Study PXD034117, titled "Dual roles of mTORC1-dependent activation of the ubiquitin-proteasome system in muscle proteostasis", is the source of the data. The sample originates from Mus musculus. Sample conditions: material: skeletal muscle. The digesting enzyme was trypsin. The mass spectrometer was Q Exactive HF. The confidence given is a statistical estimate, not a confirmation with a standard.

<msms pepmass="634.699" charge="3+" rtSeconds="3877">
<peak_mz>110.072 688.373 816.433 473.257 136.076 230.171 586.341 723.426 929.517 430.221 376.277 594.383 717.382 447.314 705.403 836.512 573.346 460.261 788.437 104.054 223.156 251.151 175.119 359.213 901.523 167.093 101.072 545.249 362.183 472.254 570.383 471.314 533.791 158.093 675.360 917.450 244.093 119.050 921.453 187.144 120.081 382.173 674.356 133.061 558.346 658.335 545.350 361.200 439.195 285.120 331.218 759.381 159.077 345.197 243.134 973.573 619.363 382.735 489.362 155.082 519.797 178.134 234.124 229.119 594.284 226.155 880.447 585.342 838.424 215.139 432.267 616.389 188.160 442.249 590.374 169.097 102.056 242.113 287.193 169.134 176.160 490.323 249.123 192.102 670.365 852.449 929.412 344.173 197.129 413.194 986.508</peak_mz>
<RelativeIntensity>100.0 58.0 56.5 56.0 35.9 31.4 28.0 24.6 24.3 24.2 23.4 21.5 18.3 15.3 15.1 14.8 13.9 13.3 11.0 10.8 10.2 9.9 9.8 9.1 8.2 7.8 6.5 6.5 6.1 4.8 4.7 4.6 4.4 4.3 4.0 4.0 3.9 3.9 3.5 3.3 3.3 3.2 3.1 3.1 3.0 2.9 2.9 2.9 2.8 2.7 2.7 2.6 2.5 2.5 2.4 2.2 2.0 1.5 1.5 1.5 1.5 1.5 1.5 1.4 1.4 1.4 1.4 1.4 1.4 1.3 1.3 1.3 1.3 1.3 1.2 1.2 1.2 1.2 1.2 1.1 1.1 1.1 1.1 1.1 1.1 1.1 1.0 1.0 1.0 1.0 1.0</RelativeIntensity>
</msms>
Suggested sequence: (+229.16)-ETIDQLHLEFAK(+229.16)
Confidence in the match: almost certain
Could also be: -
Calculated monoisotopic mass: 1901.0664 Da | Share of listed intensity explained: 60% | Backbone bonds with an ion: 11 of 11 | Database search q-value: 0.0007 | Protein match: Alpha-actinin-2 (Actn2, Q9JI91) | Protein positions: 512-523 | Organism: Mus musculus | Precursor neutral mass: 1901.075 Da
Fragment assignments: 101.072 = Imm-Q; 102.056 = Imm-E; 110.072 = Imm-H; 120.081 = Imm-F; 187.144 = int TI-CO; 197.129 = int TI-H2O; 215.139 = int TI; 223.156 = int LH-CO; 229.119 = int ID; 230.171 = cleaved tag; 243.134 = int LE; 244.093 = int DQ; 251.151 = int LH; 331.218 = a1; 359.213 = b1; 376.277 = y1; 432.267 = a2; 442.249 = b2-H2O; 447.314 = y2; 460.261 = b2; 533.791 = b7++; 545.350 = a3; 573.346 = b3; 594.383 = y3; 670.365 = b4-H2O; 688.373 = b4; 723.426 = y4; 788.437 = a5; 816.433 = b5; 836.512 = y5; 901.523 = a6; 929.517 = b6; 973.573 = y6